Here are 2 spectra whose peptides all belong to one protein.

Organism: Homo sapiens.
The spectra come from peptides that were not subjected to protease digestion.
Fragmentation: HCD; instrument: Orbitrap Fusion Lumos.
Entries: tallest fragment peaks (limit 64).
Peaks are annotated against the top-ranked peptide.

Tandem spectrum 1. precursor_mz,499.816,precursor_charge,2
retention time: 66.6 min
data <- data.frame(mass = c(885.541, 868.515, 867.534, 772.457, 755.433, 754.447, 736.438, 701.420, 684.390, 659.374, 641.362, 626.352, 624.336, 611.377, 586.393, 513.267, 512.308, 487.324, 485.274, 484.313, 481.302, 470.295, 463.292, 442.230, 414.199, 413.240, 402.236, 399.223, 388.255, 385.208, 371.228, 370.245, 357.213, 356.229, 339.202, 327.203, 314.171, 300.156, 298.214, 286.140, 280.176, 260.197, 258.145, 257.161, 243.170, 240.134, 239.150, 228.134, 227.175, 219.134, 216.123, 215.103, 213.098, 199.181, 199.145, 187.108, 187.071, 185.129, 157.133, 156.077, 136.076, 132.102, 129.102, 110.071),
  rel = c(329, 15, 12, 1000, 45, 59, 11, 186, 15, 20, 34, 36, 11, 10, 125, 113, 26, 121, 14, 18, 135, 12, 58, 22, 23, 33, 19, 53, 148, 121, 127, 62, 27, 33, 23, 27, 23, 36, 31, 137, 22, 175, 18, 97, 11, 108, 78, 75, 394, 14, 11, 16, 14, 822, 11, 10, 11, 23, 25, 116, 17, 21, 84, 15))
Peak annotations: [(772.457, "y7"), (199.181, "a2"), (227.175, "b2"), (885.541, "y8"), (701.420, "y6"), (260.197, "y2"), (388.255, "y3"), (286.140, "ADV internal"), (371.228, "y3-NH3"), (586.393, "y5"), (487.324, "y4"), (385.208, "ADVV internal"), (257.161, "QK internal"), (228.134, "VQ internal"), (370.245, "y3-H2O"), (754.447, "y7-H2O"), (399.223, "LADV internal"), (755.433, "y7-NH3"), (300.156, "LAD internal"), (356.229, "VQK internal"), (413.240, "b4"), (298.214, "b3"), (327.203, "VVQ internal"), (512.308, "b5"), (157.133, "LA-CO internal"), (185.129, "LA internal"), (314.171, "DVV internal"), (442.230, "DVVQ internal"), (132.102, "y1"), (484.313, "a5"), (215.103, "DV internal"), (868.515, "y8-NH3"), (684.390, "y6-NH3"), (470.295, "y4-NH3"), (867.534, "b8"), (199.145, "VV internal"), (187.071, "AD internal"), (243.170, "y2-NH3"), (187.108, "DV-CO internal"), (611.377, "b6")]
Candidate: ILADVVQKL (prob. 0.99)

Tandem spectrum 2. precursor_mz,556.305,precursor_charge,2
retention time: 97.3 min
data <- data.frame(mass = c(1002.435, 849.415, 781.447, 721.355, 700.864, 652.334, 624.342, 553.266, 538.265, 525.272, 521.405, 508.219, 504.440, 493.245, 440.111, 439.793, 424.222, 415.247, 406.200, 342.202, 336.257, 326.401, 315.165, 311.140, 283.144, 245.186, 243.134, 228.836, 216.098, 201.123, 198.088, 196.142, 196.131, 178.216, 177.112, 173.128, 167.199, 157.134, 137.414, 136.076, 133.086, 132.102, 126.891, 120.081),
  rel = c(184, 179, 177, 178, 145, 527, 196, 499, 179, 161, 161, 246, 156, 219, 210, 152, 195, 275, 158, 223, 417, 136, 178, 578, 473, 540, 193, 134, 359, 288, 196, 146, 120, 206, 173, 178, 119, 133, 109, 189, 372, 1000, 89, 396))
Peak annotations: [(132.102, "y1"), (311.140, "b2"), (245.186, "y2"), (652.334, "b5"), (553.266, "b4"), (283.144, "a2"), (120.081, "imm F"), (216.098, "SQ internal"), (342.202, "LEV internal"), (624.342, "a5"), (198.088, "SQ-H2O internal"), (424.222, "b3"), (243.134, "LE internal"), (136.076, "imm Y"), (849.415, "b7-H2O"), (721.355, "b6-H2O"), (315.165, "VSQ internal"), (525.272, "a4"), (406.200, "YLE internal")]
Candidate: FYLEVSQIL (prob. 0.99)

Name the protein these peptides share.
Aldehyde oxidase (AOX1, Q06278).

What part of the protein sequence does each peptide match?
ILADVVQKL (318-326), FYLEVSQIL (526-534).

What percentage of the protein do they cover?
18 of 1338 residues covered (1%).